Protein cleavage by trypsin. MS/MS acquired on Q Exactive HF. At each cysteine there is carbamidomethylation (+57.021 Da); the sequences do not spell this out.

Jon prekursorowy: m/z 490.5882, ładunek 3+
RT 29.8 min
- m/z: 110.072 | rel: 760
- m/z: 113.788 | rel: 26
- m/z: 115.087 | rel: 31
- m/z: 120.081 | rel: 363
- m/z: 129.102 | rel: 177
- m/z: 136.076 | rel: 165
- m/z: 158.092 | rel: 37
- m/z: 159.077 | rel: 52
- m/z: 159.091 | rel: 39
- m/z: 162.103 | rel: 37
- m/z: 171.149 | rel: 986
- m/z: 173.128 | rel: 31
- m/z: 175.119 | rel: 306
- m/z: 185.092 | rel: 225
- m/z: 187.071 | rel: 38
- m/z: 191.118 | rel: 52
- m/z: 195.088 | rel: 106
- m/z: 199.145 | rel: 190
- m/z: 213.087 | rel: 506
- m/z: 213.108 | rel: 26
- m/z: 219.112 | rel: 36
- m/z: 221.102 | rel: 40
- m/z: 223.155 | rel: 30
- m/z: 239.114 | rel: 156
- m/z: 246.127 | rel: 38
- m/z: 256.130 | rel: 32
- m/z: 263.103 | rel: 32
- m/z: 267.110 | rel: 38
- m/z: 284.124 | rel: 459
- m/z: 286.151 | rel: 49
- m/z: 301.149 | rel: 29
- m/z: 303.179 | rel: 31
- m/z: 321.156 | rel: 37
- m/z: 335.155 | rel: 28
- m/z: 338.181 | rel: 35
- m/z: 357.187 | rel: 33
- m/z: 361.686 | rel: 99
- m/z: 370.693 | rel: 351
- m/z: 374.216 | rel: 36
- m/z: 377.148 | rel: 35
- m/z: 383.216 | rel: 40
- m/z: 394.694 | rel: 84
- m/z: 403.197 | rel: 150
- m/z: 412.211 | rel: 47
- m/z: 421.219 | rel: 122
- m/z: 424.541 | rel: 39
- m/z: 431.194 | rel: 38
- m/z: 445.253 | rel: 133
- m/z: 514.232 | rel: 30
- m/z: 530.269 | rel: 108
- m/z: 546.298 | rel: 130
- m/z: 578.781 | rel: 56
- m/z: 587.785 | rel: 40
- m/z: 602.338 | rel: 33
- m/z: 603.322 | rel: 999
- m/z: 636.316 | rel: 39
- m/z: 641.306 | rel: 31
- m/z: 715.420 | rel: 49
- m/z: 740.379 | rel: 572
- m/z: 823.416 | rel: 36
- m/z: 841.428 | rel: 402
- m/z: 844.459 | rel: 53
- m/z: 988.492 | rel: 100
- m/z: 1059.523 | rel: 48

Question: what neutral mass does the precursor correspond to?
Evaluating 3 × (m/z − 1.00728) gives 1468.743 Da.

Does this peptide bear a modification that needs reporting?
No, nothing to report.

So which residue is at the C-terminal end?
It is arginine (R).

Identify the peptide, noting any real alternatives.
{"VVPDAFTHGTAAQR": 0.99}

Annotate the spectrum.
- 175.119: y1
- 303.179: y2
- 374.216: y3
- 445.253: y4
- 546.298: y5
- 603.322: y6
- 740.379: y7
- 370.693: y7 2+
- 841.428: y8
- 421.219: y8 2+
- 988.492: y9
- 1059.523: y10
- 530.269: y10 2+
- 587.785: y11 2+
- 636.316: y12 2+
- 424.541: y12 3+
- 199.145: b2
- 158.092: y1-NH3
- 286.151: y2-NH3
- 357.187: y3-NH3
- 361.686: y7-H2O 2+
- 823.416: y8-H2O
- 412.211: y8-H2O 2+
- 578.781: y11-H2O 2+
- 171.149: a2
- 159.077: int GT
- 185.092: int PD-CO
- 187.071: int DA
- 191.118: int AF-CO
- 195.088: int HG
- 213.087: int PD
- 219.112: int AF
- 221.102: int TH-H2O
- 239.114: int TH
- 284.124: int PDA
- 301.149: int GTAA
- 431.194: int PDAF
- 110.072: imm. H
- 120.081: imm. F